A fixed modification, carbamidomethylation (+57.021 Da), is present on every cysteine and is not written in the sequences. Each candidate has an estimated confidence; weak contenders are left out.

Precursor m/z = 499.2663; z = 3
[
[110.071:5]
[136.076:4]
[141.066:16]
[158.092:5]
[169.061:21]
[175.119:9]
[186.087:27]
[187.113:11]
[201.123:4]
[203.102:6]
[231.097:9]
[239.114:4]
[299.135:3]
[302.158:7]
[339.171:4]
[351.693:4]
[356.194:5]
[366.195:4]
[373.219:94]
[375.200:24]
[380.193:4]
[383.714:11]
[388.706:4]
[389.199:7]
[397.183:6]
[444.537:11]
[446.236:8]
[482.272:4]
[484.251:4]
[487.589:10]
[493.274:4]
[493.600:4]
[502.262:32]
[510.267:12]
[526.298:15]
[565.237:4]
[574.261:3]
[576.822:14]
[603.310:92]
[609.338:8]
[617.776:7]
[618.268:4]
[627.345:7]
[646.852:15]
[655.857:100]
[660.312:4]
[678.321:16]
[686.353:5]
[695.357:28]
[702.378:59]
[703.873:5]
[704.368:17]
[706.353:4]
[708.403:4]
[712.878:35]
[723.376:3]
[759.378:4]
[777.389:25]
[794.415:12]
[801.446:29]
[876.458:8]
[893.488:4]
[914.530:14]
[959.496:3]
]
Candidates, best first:
1) ANGTTHLVVTEPTR - 99%
Modifications: none
Elemental formula: C63H106N20O22
Calculated mass: 1494.7791 Da
Precursor mass error: -1.3 ppm
Share of listed intensity explained: 79%
Observed mass: 1494.777 Da
Order not fixed by the main ion series: P12-T13
Peak annotations:
mz,ion
655.86,y12++
373.22,y3
603.31,y5
702.38,y6
712.88,y13++
502.26,y4
801.45,y7
186.09,b2
777.39,b8-NH3
169.06,b2-NH3
704.37,y13-NH3++
678.32,b7-NH3
646.85,y12-H2O++
526.30,y9++
576.82,y10++
914.53,y8
794.42,b8
187.11,y3++
231.10,int. TE
175.12,y1
876.46,b9-NH3
627.35,y11++
389.20,b8-NH3++
302.16,y5++
397.18,int. GTTH
203.10,int. TT
703.87,y13-H2O++
110.07,immonium H
158.09,a2
356.19,y3-NH3
388.71,b8-H2O++
351.69,y6++
565.24,b6-NH3
239.11,int. TH
893.49,b9
339.17,b7-H2O++
201.12,int. VT
484.25,y4-H2O

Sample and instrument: Acquired with HCD fragmentation. The sample consists of synthetic peptides.